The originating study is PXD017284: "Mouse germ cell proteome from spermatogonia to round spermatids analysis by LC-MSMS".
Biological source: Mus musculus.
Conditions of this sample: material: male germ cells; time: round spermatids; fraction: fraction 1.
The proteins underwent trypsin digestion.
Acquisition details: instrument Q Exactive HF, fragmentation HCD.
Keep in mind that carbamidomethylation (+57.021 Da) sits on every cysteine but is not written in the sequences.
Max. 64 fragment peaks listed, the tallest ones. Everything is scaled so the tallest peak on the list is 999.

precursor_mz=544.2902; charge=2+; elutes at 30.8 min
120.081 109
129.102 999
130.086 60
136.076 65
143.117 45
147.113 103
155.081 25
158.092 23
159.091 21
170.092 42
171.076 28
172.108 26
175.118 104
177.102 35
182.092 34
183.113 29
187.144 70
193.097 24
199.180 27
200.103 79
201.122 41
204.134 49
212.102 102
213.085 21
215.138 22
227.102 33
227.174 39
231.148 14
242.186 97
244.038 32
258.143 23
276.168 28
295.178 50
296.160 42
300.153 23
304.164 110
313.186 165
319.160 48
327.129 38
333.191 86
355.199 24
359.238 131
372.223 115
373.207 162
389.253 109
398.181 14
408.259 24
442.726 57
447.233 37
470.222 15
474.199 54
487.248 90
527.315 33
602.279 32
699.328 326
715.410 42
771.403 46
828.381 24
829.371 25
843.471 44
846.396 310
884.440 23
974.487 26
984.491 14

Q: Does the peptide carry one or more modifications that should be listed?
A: The answer is no.

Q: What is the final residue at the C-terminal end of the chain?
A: Lysine, written K.

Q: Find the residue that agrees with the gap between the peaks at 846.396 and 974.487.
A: The residue matching the gap of 128.091 is lysine (K), residue mass 128.095.

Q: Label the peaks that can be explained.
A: 147.11 y1; 373.21 y3; 487.25 y4; 602.28 y5; 699.33 y6; 846.40 y7; 974.49 y8; 242.19 b2; 389.25 b3; 129.10 y1-H2O; 130.09 y1-NH3; 258.14 y2-H2O; 355.20 y3-H2O; 470.22 y4-NH3; 828.38 y7-H2O; 829.37 y7-NH3; 372.22 b3-NH3; 327.13 int(PDN); 474.20 int(FPDN); 120.08 F immonium

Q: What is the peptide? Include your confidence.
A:
- IKFPDNPEK: very strong

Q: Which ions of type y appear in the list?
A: y1, y3, y4, y5, y6, y7 and y8.

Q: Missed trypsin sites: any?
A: 1: after K2.

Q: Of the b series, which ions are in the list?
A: b2 and b3.

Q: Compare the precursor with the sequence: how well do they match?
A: The calculated m/z equals 544.2928; accordingly, the error equals -4.7 ppm.